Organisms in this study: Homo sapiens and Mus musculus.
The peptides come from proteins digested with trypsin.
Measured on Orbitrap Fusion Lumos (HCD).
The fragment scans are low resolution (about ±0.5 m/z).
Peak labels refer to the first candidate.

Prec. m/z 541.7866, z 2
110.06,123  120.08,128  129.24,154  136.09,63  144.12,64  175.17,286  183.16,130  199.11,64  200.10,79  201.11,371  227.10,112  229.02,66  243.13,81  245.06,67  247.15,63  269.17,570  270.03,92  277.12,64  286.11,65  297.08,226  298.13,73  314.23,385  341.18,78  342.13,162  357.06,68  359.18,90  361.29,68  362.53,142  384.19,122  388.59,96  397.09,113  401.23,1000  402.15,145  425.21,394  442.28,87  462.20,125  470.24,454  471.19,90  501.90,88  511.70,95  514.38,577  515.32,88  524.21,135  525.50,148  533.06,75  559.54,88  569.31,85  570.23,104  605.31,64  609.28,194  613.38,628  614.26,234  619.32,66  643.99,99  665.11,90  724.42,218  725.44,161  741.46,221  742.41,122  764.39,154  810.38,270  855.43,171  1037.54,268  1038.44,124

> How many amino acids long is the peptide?
8 residues long.

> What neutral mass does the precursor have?
Evaluating 2 × (m/z − 1.00728) gives 1081.559 Da.

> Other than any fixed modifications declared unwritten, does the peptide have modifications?
Yes. Modification entry: N-ethylmaleimide on C1.

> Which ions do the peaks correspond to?
y1 at 175.17, a1 at 201.11, y2-H2O at 286.11, a2 at 314.23, b2 at 342.13, y3-NH3 at 384.19, y3 at 401.23, y3 iso1 at 402.15, a3 at 442.28, b3 at 470.24, b3 iso1 at 471.19, y4 at 514.38, y4 iso1 at 515.32, p-H2O^2 at 533.06, b4 at 569.31, y5 at 613.38, y5 iso1 at 614.26, y6-NH3 at 724.42, y6 at 741.46, y6 iso1 at 742.41

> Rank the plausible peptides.
- C[Nethylmaleimide]LQVLPER	secure, 99%

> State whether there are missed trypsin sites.
No.